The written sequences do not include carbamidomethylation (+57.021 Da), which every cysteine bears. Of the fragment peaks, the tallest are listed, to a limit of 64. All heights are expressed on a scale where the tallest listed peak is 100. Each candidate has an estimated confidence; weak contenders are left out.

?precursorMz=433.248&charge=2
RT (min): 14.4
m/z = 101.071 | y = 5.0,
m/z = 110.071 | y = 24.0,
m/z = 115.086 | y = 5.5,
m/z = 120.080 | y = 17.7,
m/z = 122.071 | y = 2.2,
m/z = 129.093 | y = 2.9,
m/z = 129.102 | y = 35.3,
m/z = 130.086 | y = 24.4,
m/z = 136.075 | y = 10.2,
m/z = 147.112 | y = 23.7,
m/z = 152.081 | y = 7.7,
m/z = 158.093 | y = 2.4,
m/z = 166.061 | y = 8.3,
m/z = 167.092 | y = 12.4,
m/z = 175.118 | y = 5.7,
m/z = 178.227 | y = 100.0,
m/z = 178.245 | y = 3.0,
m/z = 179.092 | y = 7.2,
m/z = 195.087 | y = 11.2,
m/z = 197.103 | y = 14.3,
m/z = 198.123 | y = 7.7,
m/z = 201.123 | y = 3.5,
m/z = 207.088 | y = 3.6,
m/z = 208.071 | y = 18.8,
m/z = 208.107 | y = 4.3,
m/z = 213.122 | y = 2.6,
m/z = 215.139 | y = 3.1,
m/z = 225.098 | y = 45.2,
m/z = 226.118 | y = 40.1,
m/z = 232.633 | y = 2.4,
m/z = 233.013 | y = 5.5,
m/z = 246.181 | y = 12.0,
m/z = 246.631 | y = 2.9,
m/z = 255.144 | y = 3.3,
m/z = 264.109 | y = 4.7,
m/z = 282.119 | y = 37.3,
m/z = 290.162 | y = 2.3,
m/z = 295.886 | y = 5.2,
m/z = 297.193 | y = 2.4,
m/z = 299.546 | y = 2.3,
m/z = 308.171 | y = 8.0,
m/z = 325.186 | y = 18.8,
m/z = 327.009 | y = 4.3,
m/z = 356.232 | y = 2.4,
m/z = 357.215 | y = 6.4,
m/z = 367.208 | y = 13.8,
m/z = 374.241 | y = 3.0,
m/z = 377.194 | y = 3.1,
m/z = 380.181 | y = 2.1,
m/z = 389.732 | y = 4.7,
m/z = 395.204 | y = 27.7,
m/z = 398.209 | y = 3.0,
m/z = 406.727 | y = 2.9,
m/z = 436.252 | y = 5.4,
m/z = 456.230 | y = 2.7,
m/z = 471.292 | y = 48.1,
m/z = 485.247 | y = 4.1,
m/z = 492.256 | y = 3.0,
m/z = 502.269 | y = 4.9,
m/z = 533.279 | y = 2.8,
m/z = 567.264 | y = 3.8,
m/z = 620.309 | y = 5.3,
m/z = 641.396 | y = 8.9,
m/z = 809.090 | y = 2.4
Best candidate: SHGIPQVK (high)
Theoretical neutral mass: 864.4818 Da
Cleavages seen: 7 of 7
Specificity: one end was not made by the enzyme
Identified fragments: 147.112 y1 | 246.181 y2 | 374.241 y3 | 471.292 y4 | 641.396 y6 | 389.732 y7^2+ | 225.098 b2 | 282.119 b3 | 395.204 b4 | 492.256 b5 | 246.631 b5^2+ | 620.309 b6 | 129.102 y1-H2O | 130.086 y1-NH3 | 357.215 y3-NH3 | 207.088 b2-H2O | 264.109 b3-H2O | 377.194 b4-H2O | 197.103 a2 | 367.208 a4 | 167.092 int HG-CO | 195.087 int HG | 198.123 int PQ-CO | 226.118 int PQ | 308.171 int HGI | 325.186 int PQV | 101.071 imm Q | 110.071 imm H

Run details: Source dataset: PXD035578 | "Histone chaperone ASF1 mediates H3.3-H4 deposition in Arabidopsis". The sample comes from Arabidopsis thaliana. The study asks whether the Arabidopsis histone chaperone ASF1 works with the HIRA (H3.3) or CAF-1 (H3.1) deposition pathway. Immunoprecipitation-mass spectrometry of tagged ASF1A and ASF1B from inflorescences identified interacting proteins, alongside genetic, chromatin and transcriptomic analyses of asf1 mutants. Experimental condition: strain: Col-0; method: IP-MS, 140 min gradient, Orbitrap. Protease used: trypsin. Method used for fragmentation: HCD.